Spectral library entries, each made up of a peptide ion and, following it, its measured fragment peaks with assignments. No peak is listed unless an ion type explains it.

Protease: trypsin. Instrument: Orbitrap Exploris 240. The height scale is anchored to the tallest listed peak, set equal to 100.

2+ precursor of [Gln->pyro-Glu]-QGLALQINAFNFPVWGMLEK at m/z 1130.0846
159.091 25 Imm-W
282.145 25 b3
313.186 24 int(ALQ)
325.187 56 a4
353.182 100 b4
438.271 29 a5
466.266 60 b5
577.300 18 y5
707.406 27 b7
763.382 31 y6
892.493 27 b9
959.502 75 y8
1106.574 18 y9
1220.616 22 y10
1367.695 22 y11
1552.764 23 y13
1553.757 24 y13 isotope
Reliability: 99%